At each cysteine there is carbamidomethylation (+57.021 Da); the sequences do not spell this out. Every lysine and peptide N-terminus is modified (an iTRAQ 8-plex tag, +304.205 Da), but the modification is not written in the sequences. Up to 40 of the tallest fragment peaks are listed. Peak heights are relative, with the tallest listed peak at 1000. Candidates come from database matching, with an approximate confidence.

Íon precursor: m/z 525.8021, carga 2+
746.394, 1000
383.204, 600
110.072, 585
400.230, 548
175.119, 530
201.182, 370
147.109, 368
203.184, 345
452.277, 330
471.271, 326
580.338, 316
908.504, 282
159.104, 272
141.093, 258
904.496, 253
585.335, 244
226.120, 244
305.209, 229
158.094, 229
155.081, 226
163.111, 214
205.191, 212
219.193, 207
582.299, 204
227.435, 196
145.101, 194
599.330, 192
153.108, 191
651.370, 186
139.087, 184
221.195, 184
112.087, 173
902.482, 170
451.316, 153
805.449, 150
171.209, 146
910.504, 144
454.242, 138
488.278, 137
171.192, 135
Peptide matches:
* FQAPGAR, high
Chemical formula: C40[13C]7H75N14[15N]O12
Explained intensity: 38%
Measured neutral mass: 1049.590 Da
Labelled peaks: 175.119 y1 | 400.230 y4 | 471.271 y5 | 599.330 y6 | 452.277 b1 | 580.338 b2 | 651.370 b3 | 805.449 b5 | 158.094 y1-NH3 | 383.204 y4-NH3 | 454.242 y5-NH3 | 582.299 y6-NH3 | 226.120 internal-APG | 112.087 imm R-NH3

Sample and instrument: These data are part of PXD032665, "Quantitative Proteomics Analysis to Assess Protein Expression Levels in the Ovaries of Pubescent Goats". Organism(s): Capra hircus. Conditions of this sample: strain: Anhui white goat; material: ovary; itraq mix: prepubertal and pubertal ovaries. Protein digestion was performed with trypsin. Instrument for these spectra: Q Exactive HF.